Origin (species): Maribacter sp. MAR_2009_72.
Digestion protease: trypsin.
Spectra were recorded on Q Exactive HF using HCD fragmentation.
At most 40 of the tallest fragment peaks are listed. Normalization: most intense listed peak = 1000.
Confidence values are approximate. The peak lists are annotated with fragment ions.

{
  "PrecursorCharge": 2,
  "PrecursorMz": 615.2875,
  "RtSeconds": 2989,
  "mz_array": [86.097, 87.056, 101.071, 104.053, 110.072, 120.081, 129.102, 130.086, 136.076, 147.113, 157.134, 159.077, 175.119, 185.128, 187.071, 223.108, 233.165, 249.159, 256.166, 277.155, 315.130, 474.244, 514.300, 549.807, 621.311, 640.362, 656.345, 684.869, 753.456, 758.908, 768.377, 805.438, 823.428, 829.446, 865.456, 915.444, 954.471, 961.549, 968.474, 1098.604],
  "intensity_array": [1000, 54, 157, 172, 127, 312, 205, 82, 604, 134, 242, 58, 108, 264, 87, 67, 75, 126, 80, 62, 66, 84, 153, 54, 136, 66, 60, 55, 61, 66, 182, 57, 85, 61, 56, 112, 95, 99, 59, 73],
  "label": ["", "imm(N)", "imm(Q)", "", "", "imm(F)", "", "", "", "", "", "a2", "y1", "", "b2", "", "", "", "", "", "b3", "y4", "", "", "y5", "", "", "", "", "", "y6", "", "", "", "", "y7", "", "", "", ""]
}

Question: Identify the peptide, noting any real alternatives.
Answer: GEQFFFANNR
Confidence: very high, 99%